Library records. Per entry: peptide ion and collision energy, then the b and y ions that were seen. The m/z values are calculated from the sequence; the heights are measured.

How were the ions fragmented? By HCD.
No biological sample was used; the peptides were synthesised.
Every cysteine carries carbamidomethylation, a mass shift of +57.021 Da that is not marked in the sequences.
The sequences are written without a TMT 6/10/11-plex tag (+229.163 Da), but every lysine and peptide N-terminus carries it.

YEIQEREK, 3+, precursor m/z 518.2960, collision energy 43
331.213 17 y3^2
376.276 45 y1
393.234 27 b1
395.735 4 y4^2
459.764 3 y5^2
505.318 38 y2
516.306 24 y6^2
522.276 100 b2
524.785 8 b6^2
580.827 13 y7^2
589.306 3 b7^2
635.360 35 b3
763.419 15 b4
790.462 2 y4
892.461 9 b5
918.521 2 y5

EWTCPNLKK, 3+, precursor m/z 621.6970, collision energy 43
359.213 100 b1
367.270 5 y2^2
376.276 64 y1
423.812 8 y3^2
480.834 2 y4^2
529.360 32 y5^2
545.292 31 b2
609.376 13 y6^2
646.340 29 b3
659.899 9 y7^2
733.534 10 y2
752.939 7 y8^2
806.370 20 b4
846.618 5 y3
960.661 4 y4
1017.466 8 b6
1057.713 16 y5
1130.550 5 b7
1217.744 3 y6
1318.792 2 y7

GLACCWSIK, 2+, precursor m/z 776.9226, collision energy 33
287.192 21 b1
376.276 100 y1
400.276 27 b2
471.313 23 b3
489.360 15 y2
576.392 27 y3
631.344 13 b4
762.471 13 y4
791.374 18 b5
922.502 12 y5
977.453 8 b6
1064.485 19 b7
1082.532 12 y6
1153.570 7 y7
1177.570 9 b8

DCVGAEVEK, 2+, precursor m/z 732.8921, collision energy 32
345.197 87 b1
376.276 100 y1
505.228 66 b2
505.318 48 y2
604.296 50 b3
604.387 45 y3
661.318 27 b4
804.466 14 y5
861.488 42 y6
960.466 19 b7
1089.508 27 b8
1120.587 26 y8

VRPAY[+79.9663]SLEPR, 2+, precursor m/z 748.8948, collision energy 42
175.119 27 y1
272.172 100 y2
329.239 8 b1
401.214 2 y3
448.733 2 b5^2
485.340 11 b2
492.249 4 b6^2
514.298 1 y4
548.791 2 b7^2
613.313 3 b8^2
983.491 1 b6
1012.450 6 y8
1096.575 2 b7
1225.618 5 b8

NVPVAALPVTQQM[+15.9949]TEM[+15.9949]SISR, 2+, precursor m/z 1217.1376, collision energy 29
175.119 4 y1
262.151 2 y2
344.213 37 b1
375.235 3 y3
443.282 100 b2
462.267 4 y4
540.334 3 b3
609.302 5 y5
639.403 19 b4
710.440 16 b5
738.345 3 y6
781.477 34 b6
894.561 68 b7
996.000 3 y18^2
1090.682 8 b9
1191.730 4 b10
1319.788 3 b11
1343.593 3 y11
1539.714 24 y13
1652.798 4 y14
1794.872 4 y16
1990.994 14 y18